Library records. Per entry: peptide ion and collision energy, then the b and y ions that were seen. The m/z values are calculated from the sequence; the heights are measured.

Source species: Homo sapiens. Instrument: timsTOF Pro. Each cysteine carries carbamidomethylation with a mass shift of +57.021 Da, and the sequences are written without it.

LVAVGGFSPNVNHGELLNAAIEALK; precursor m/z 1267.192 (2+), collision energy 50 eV
peak 213.160 I=66 [b2]
peak 284.197 I=100 [b3]
peak 331.234 I=94 [y3]
peak 460.277 I=65 [y4]
peak 573.361 I=70 [y5]
peak 644.377 I=86 [b7]
peak 644.398 I=42 [y6]
peak 731.409 I=14 [b8]
peak 1055.646 I=51 [y10]

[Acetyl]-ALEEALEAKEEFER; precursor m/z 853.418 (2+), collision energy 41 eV
peak 227.139 I=64 [b2]
peak 356.182 I=77 [b3]
peak 451.230 I=27 [y3]
peak 485.224 I=42 [b4]
peak 556.261 I=100 [b5]
peak 580.273 I=58 [y4]
peak 669.345 I=23 [b6]
peak 709.315 I=80 [y5]
peak 798.388 I=58 [b7]
peak 837.410 I=19 [y6]
peak 869.425 I=38 [b8]
peak 908.447 I=41 [y7]
peak 1037.490 I=69 [y8]
peak 1150.574 I=61 [y9]
peak 1221.611 I=21 [y10]
peak 1350.654 I=11 [y11]

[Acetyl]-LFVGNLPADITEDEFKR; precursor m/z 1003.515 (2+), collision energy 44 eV
peak 303.170 I=44 [b2]
peak 402.239 I=26 [b3]
peak 450.282 I=34 [y3]
peak 459.260 I=23 [b4]
peak 573.303 I=86 [b5]
peak 579.325 I=5 [y4]
peak 686.387 I=100 [b6]
peak 694.352 I=9 [y5]
peak 783.440 I=10 [b7]
peak 823.394 I=15 [y6]
peak 854.477 I=22 [b8]
peak 924.442 I=33 [y7]
peak 969.504 I=9 [b9]
peak 1037.526 I=22 [y8]
peak 1082.588 I=11 [b10]
peak 1152.553 I=8 [y9]
peak 1183.636 I=9 [b11]
peak 1223.590 I=24 [y10]
peak 1320.643 I=42 [y11]
peak 1433.727 I=29 [y12]
peak 1547.770 I=33 [y13]
peak 1604.792 I=9 [y14]

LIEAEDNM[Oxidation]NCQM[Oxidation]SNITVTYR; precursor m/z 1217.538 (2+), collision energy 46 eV
peak 338.182 I=67 [y2]
peak 356.218 I=61 [b3]
peak 439.230 I=76 [y3]
peak 538.298 I=46 [y4]
peak 556.298 I=14 [b5]
peak 639.346 I=100 [y5]
peak 671.325 I=48 [b6]
peak 752.430 I=86 [y6]
peak 785.368 I=33 [b7]
peak 866.473 I=56 [y7]
peak 932.403 I=36 [b8]
peak 953.505 I=12 [y8]
peak 1228.599 I=42 [y10]
peak 1502.673 I=62 [y12]
peak 1649.708 I=11 [y13]

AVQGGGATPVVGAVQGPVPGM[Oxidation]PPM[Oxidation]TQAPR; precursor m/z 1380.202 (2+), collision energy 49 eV
peak 343.209 I=97 [y3]
peak 413.214 I=23 [b5]
peak 572.315 I=38 [y5]
peak 642.321 I=79 [b8]
peak 838.442 I=39 [b10]
peak 913.456 I=92 [y8]
peak 937.510 I=62 [b11]
peak 994.532 I=43 [b12]
peak 1060.491 I=52 [y9]
peak 1065.569 I=36 [b13]
peak 1164.637 I=92 [b14]
peak 1214.566 I=87 [y11]
peak 1292.696 I=100 [b15]
peak 1313.634 I=97 [y12]
peak 1349.717 I=56 [b16]
peak 1410.687 I=41 [y13]
peak 1595.767 I=59 [y15]
peak 1694.835 I=62 [y16]

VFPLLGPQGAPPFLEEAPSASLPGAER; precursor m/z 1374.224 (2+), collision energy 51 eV
peak 344.197 I=33 [b3]
peak 375.199 I=27 [y3]
peak 432.220 I=45 [y4]
peak 457.281 I=48 [b4]
peak 529.273 I=73 [y5]
peak 570.365 I=56 [b5]
peak 627.386 I=35 [b6]
peak 642.357 I=37 [y6]
peak 729.389 I=50 [y7]
peak 800.426 I=18 [y8]
peak 852.498 I=34 [b8]
peak 909.519 I=17 [b9]
peak 980.556 I=100 [b10]
peak 984.511 I=17 [y10]
peak 1184.591 I=14 [y12]
peak 1313.633 I=25 [y13]
peak 1321.730 I=7 [b13]

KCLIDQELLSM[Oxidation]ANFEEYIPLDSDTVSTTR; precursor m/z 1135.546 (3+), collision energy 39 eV
peak 464.246 I=30 [y4]
peak 515.301 I=8 [b4]
peak 596.296 I=100 [y11++]
peak 652.838 I=43 [y12++]
peak 734.370 I=24 [y13++]
peak 758.387 I=19 [b6]
peak 779.389 I=16 [y7]
peak 840.410 I=38 [b14++]
peak 866.421 I=26 [y8]
peak 904.932 I=61 [b15++]
peak 969.453 I=18 [b16++]
peak 981.448 I=21 [y9]
peak 1000.513 I=15 [b8]
peak 1029.487 I=59 [y18++]
peak 1050.984 I=27 [b17++]
peak 1094.532 I=20 [y10]
peak 1107.526 I=36 [b18++]
peak 1146.521 I=31 [y20++]
peak 1191.585 I=50 [y11]
peak 1304.669 I=7 [y12]
peak 1467.733 I=14 [y13]

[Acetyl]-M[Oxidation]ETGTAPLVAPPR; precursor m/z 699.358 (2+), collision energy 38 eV
peak 272.172 I=40 [y2]
peak 319.096 I=9 [b2]
peak 369.224 I=100 [y3]
peak 420.144 I=40 [b3]
peak 440.262 I=58 [y4]
peak 477.165 I=16 [b4]
peak 539.330 I=11 [y5]
peak 578.213 I=20 [b5]
peak 652.414 I=4 [y6]
peak 746.303 I=18 [b7]
peak 749.467 I=78 [y7]
peak 820.504 I=14 [y8]
peak 921.552 I=43 [y9]
peak 978.573 I=38 [y10]
peak 1079.621 I=10 [y11]
peak 1208.663 I=12 [y12]

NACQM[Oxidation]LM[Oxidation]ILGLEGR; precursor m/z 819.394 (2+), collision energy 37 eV
peak 232.140 I=24 [y2]
peak 346.118 I=31 [b3]
peak 361.183 I=46 [y3]
peak 474.177 I=36 [b4]
peak 474.267 I=74 [y4]
peak 531.289 I=100 [y5]
peak 621.212 I=16 [b5]
peak 644.373 I=68 [y6]
peak 734.296 I=20 [b6]
peak 757.457 I=19 [y7]
peak 881.331 I=39 [b7]
peak 904.492 I=68 [y8]
peak 994.415 I=18 [b8]
peak 1017.576 I=29 [y9]
peak 1107.500 I=11 [b9]
peak 1164.612 I=18 [y10]
peak 1277.605 I=24 [b11]
peak 1292.670 I=11 [y11]
peak 1406.648 I=17 [b12]

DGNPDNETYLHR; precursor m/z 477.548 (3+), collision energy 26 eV
peak 213.135 I=63 [y3++]
peak 287.099 I=11 [b3]
peak 294.666 I=40 [y4++]
peak 312.178 I=52 [y2]
peak 384.151 I=56 [b4]
peak 425.262 I=45 [y3]
peak 524.246 I=100 [y8++]
peak 572.773 I=94 [y9++]
peak 588.325 I=99 [y4]
peak 689.373 I=40 [y5]
peak 818.416 I=45 [y6]
peak 932.458 I=42 [y7]
peak 1047.485 I=42 [y8]

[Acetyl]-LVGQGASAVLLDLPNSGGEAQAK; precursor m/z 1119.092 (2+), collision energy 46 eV
peak 346.208 I=98 [y3]
peak 417.246 I=34 [y4]
peak 440.250 I=92 [b4]
peak 497.272 I=44 [b5]
peak 568.309 I=51 [b6]
peak 603.310 I=65 [y6]
peak 655.341 I=66 [b7]
peak 726.378 I=61 [b8]
peak 747.363 I=62 [y8]
peak 825.446 I=72 [b9]
peak 861.406 I=10 [y9]
peak 938.531 I=100 [b10]
peak 958.459 I=49 [y10]
peak 1051.615 I=44 [b11]
peak 1071.543 I=12 [y11]
peak 1166.642 I=35 [b12]
peak 1186.570 I=82 [y12]
peak 1279.726 I=33 [b13]
peak 1299.654 I=38 [y13]
peak 1412.738 I=30 [y14]
peak 1582.844 I=60 [y16]